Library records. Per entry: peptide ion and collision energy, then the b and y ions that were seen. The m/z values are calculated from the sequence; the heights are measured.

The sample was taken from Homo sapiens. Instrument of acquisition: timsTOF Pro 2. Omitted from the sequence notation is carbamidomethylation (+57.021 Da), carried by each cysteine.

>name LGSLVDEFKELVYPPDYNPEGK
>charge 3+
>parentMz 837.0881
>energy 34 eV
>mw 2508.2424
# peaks
508.738 [100] y9^2+, 919.416 [31] y8, 1016.468 [28] y9, 616.332 [23] b11^2+, 333.177 [20] y3, 1020.483 [20] y17^2+, 470.297 [19] b5, 1070.018 [17] y18^2+, 1493.789 [17] b13, 590.269 [16] y10^2+,
1118.573 [16] b10, 585.324 [15] b6, 822.363 [14] y7, 795.924 [14] b14^2+, 1170.076 [14] y20^2+, 371.229 [13] b4, 1391.684 [12] y12, 665.866 [12] b12^2+, 559.790 [11] b10^2+, 747.398 [11] b13^2+,
430.230 [10] y4, 714.367 [10] b7, 460.211 [9] y8^2+, 1179.532 [9] y10, 544.273 [8] y5, 707.336 [8] y6, 495.269 [8] b9^2+, 898.449 [7] y15^2+, 1231.657 [7] b11, 1330.725 [7] b12,
861.435 [4] b8, 1198.586 [3] y21^2+, 1278.600 [3] y11

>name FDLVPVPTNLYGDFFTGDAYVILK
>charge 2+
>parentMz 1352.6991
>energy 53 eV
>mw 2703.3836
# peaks
671.376 [100] b6, 572.308 [72] b5, 475.255 [55] b4, 376.187 [52] b3, 878.498 [48] y8, 472.349 [45] y4, 635.413 [39] y5, 1388.710 [38] y12, 979.546 [35] y9, 1096.604 [25] b10,
373.281 [18] y3, 706.450 [10] y6, 1273.683 [10] y11, 1445.731 [10] y13, 1608.794 [9] y14, 821.477 [8] y7, 869.477 [8] b8, 1431.715 [8] b13

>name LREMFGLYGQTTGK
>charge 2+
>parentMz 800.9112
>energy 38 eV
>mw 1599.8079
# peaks
677.344 [100] b5, 847.449 [92] b7, 734.365 [78] b6, 1397.688 [78] b12, 530.276 [71] b4, 406.230 [61] y4, 754.373 [59] y7, 204.134 [57] y2, 305.182 [47] y3, 1067.534 [43] b9,
1195.593 [29] b10, 591.310 [22] y6, 1296.641 [22] b11, 1010.513 [20] b8

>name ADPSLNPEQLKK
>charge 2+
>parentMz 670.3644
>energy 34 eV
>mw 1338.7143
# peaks
742.446 [100] y6, 824.378 [33] b8, 856.489 [25] y7, 598.283 [25] b6, 645.393 [22] y5, 484.240 [21] b5, 1153.658 [21] y10, 516.350 [21] y4, 371.156 [18] b4, 969.573 [11] y8,
284.124 [10] b3, 1056.605 [10] y9

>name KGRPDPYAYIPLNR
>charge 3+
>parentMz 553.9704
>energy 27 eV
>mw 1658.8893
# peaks
499.299 [100] y4, 612.383 [75] y5, 554.305 [58] b5, 407.714 [49] b7^2+, 250.153 [47] y4^2+, 1048.521 [45] b9, 775.446 [42] y6, 846.483 [38] y7, 553.803 [33] y9^2+, 443.233 [32] b8^2+,
524.764 [30] b9^2+, 326.182 [24] b6^2+, 342.225 [24] b3, 289.162 [19] y2, 814.421 [19] b7, 1161.605 [15] b10, 885.458 [14] b8, 439.278 [11] b4, 1106.599 [7] y9, 581.306 [7] b10^2+

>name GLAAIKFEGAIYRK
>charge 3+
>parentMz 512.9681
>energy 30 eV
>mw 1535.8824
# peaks
683.896 [100] y12^2+, 983.531 [74] y8, 556.317 [66] y9^2+, 650.398 [62] y5, 536.313 [52] b11^2+, 1111.626 [50] y9, 554.366 [46] b6, 612.859 [40] y10^2+, 836.462 [36] y7, 466.277 [27] y3,
707.420 [25] y6, 648.377 [24] y11^2+, 492.269 [21] y8^2+, 1224.710 [21] y10, 579.361 [11] y4, 325.703 [10] y5^2+, 958.536 [10] b10

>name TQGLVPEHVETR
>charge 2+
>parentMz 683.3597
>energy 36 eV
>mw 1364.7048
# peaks
867.432 [100] y7, 287.135 [50] b3, 400.219 [29] b4, 230.114 [24] b2, 1136.606 [20] y10, 276.167 [19] y2, 641.337 [16] y5, 405.209 [14] y3, 966.500 [13] y8, 504.278 [13] y4,
499.287 [12] b5, 961.510 [10] b9, 770.379 [9] y6, 862.442 [8] b8, 1090.553 [3] b10, 1079.584 [2] y9

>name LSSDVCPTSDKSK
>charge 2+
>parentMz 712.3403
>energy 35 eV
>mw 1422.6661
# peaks
922.430 [100] y8, 762.399 [89] y7, 662.281 [47] b6, 1310.589 [45] y12, 403.182 [33] b4, 1021.498 [17] y9